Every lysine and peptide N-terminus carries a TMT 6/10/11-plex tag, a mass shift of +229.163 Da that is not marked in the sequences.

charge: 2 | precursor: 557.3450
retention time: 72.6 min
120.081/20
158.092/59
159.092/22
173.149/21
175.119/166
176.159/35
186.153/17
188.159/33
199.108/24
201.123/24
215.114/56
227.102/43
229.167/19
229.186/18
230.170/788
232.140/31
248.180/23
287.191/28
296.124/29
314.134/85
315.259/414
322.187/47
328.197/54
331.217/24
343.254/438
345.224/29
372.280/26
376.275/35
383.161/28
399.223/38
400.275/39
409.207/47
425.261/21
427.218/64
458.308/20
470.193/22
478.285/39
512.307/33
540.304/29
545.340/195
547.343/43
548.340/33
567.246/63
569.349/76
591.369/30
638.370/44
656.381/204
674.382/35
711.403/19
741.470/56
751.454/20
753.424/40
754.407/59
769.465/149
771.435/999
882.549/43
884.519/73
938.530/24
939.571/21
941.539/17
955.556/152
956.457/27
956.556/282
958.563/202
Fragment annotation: 175.119 is y1; 232.140 is y2; 345.224 is y3; 458.308 is y4; 545.340 is y5; 674.382 is y6; 771.435 is y7; 343.254 is b1; 569.349 is b3; 656.381 is b4; 769.465 is b5; 882.549 is b6; 939.571 is b7; 158.092 is y1-NH3; 215.114 is y2-NH3; 328.197 is y3-NH3; 753.424 is y7-H2O; 754.407 is y7-NH3; 638.370 is b4-H2O; 751.454 is b5-H2O; 315.259 is a1; 741.470 is a5; 548.340 is prec-H2O(2+); 199.108 is internal PE-CO; 201.123 is internal SI; 227.102 is internal PE; 296.124 is internal PES-H2O; 314.134 is internal PES; 427.218 is internal PESI; 540.304 is internal PESIL; 230.170 is cleaved tag
Interpretation: IPESILGR
Est. probability: 99%
Modifications: only the fixed ones | Theoretical neutral mass: 1112.6756 Da | Precursor mass error: -0.2 ppm | Backbone bonds with an ion: 7 of 7 | Protein: Dual specificity mitogen-activated protein kinase kinase dSOR1 (Dsor1, Q24324) | Protein's organism: Drosophila melanogaster

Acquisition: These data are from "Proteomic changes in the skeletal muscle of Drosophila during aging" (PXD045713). organism=Drosophila melanogaster. The sample: run type: fraction series; strain: w1118; material: thorax (skeletal muscle), male; mixed conditions: age 1 week and 8 weeks; fraction: 1. Proteins were proteolysed with trypsin. Instrument: Orbitrap Fusion, HCD.